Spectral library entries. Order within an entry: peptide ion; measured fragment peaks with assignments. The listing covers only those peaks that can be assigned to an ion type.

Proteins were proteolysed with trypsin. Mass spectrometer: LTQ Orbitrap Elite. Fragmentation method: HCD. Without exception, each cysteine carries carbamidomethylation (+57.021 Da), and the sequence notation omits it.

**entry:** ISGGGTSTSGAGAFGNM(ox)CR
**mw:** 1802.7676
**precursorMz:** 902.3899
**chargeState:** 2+
m/z	相対強度	帰属
928.376	999	y8
1143.469	996	y11
1079.471	968	y11-64
1056.435	876	y10
992.438	791	y10-64
864.381	772	y8-64
1267.551	639	y13-64
800.318	625	y6
1180.516	596	y12-64
1331.544	572	y13
653.250	538	y5
1244.516	490	y12
589.251	390	y5-64
736.320	327	y6-64
999.415	318	y9
871.353	290	y7
935.417	271	y9-64
259.104	249	internal-SGGG
258.144	246	b3
201.124	217	b2
175.120	200	y1
455.228	194	b6-18
240.135	189	b3-18
273.119	174	internal-GGGT
//
Estimated probability: 99%

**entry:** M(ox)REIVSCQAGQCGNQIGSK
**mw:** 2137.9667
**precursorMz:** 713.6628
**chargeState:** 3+
m/z	相対強度	帰属
645.338	999	b5
291.166	720	y3
863.404	646	y8
1048.485	623	y10
732.371	510	b6
546.269	500	b4
703.373	482	y7
133.043	440	immonium C(cam)
101.071	349	immonium Q
892.402	347	b7
1119.518	292	y11
404.250	263	y4
234.145	222	y2
147.113	199	y1
289.096	188	internal-CQ
617.346	181	a5
1020.461	173	b8
129.102	166	y1-18
992.463	161	a8
974.436	161	y9-17
248.070	155	internal-SC
1031.452	154	y10-17
366.690	142	b6^2+
1091.499	141	b9
376.127	140	internal-SCQ
460.159	139	internal-QCGN
1148.516	135	b10
581.337	133	b5-64
991.466	133	y9
487.228	132	y9-18^2+
186.088	129	internal-GQ
323.173	122	b5^2+
846.378	118	y8-17
956.458	111	b8-64
437.697	106	b7-18^2+
129.066	102	internal-AG
//
Estimated probability: 99%